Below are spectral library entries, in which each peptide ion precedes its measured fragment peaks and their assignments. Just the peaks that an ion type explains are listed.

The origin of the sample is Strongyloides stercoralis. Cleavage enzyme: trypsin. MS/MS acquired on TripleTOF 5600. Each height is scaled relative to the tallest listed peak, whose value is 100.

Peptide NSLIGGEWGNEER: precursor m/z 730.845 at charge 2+
174.0880	2	a2
175.1193	2	y1
202.0821	6	b2
287.1757	5	a3
297.1562	8	b3-H2O
298.1431	2	b3-NH3
304.1637	2	y2
315.1670	27	b3
357.1794	1	internal IGGE
428.2524	7	b4
547.2400	1	y4
604.2672	8	y5
671.3309	1	b7
721.8307	1	prec-H2O++
790.3534	15	y6
919.3966	3	y7
976.4064	13	y8
1015.4232	2	y9-H2O
1016.3912	1	y9-NH3
1033.4365	100	y9
1146.5211	48	y10
1259.6000	5	y11
Match confidence: 99%

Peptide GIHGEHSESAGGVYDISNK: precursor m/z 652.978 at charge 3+
110.0722	18	Imm-H
129.1045	18	y1-H2O
143.1176	27	a2
229.1199	19	internal DI
308.1693	22	b3
324.1309	31	internal HGE
331.1653	18	y3-NH3
348.1925	40	y3
458.6992	31	b9-H2O++
461.2769	90	y4
494.2122	27	b10-H2O++
503.2316	36	b10++
576.3030	58	y5
646.9716	22	prec-H2O+++
647.3083	36	prec-NH3+++
718.3145	23	b7
739.3726	100	y6
748.8243	40	b15++
825.3856	41	y16++
838.4219	22	y7
847.3723	19	b8
934.4157	82	b9
952.4725	68	y9
987.4272	19	b10-H2O
1005.4441	19	b10
1023.5107	76	y10
1062.4685	44	b11
1101.4806	37	b12-H2O
1110.5469	42	y11
1119.4882	76	b12
1190.5652	42	a13
1218.5648	44	b13
1786.8198	49	y17
Match confidence: 99%

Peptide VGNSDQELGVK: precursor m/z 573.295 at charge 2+
129.1040	10	a2
147.1126	10	y1
271.1468	19	b3
303.2038	43	y3
358.1741	10	b4
416.2933	21	y4
545.3347	13	y5
564.7796	15	prec-NH3++
673.4029	41	y6
713.2919	10	b7-NH3
788.4218	35	y7
857.4276	6	y8-H2O
875.4428	46	y8
882.4089	9	b9-H2O
989.4944	11	y9
1028.4963	12	y10-H2O
1029.4752	27	y10-NH3
1046.5209	81	y10
1145.5863	100	prec
Match confidence: 99%